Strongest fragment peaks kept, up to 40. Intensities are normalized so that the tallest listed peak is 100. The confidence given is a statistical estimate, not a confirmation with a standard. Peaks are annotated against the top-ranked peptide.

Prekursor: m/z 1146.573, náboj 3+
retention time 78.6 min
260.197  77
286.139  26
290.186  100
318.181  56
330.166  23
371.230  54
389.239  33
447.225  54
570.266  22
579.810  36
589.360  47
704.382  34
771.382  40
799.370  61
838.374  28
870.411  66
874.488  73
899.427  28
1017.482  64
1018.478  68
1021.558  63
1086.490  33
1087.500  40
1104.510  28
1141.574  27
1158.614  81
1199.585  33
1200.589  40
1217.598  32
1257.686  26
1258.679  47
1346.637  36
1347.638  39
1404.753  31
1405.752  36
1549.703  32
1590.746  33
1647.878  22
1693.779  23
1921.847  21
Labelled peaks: 260.197 -> y2 +LK, 389.239 -> y3 +E, 589.360 -> y5 +TV, 704.382 -> y6 +D, 874.488 -> y8 +GI, 1021.558 -> y9 +F, 1158.614 -> y10 +H, 579.810 -> y10^2, 1257.686 -> y11 +V, 1404.753 -> y12 +F, 318.181 -> b2 +[+57.0215]-IF, 447.225 -> b3 +E, 799.370 -> b6 +TNH, 870.411 -> b7 +A, 1017.482 -> b8 +F, 1104.510 -> b9 +S, 1217.598 -> b10 +I, 1346.637 -> b11 +E, 371.230 -> y3-H2O, 1199.585 -> b10-H2O, 838.374 -> b15-NH3^2, 290.186 -> a2, 771.382 -> a6, 286.139 -> internal GVE, 330.166 -> internal SIE, 1018.478 -> b8 isotope, 1200.589 -> b10-H2O isotope, 1347.638 -> b11 isotope, 1405.752 -> y12 isotope
Peptide call: [+57.0215]-IFETNHAFSIESDSGVELFVHFGIDTVELK (70%)

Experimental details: Biological source: Escherichia coli. The digestion used trypsin. Which instrument and fragmentation? Q Exactive and HCD.